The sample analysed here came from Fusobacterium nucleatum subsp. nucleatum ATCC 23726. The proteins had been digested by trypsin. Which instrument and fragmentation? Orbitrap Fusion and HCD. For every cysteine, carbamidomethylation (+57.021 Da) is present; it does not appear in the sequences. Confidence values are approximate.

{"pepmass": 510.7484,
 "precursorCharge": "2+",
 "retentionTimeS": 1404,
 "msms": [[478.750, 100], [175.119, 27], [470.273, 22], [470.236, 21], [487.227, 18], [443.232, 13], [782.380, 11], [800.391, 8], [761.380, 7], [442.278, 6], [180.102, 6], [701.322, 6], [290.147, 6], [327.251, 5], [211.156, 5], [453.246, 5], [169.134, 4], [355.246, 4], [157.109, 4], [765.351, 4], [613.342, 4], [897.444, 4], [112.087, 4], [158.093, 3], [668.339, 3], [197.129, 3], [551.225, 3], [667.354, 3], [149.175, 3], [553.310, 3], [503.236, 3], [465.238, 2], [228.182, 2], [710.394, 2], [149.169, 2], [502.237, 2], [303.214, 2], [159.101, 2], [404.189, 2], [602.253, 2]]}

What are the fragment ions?
175.12 y1 | 290.15 y2 | 404.19 y3 | 551.23 y4 | 355.25 b3 | 470.27 b4 | 157.11 y1-H2O | 158.09 y1-NH3 | 487.23 y4-CH4SO | 602.25 y5-CH4SO | 701.32 y6-CH4SO | 800.39 y7-CH4SO | 453.25 b4-NH3 | 553.31 b5-CH4SO | 667.35 b6-CH4SO | 782.38 b7-CH4SO | 228.18 a2 | 327.25 a3 | 442.28 a4 | 478.75 parent-CH4SO^2 | 502.24 parent-NH3^2 | 112.09 imm. R-NH3

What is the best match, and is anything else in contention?
* RVVDM[Oxidation]NDR: secure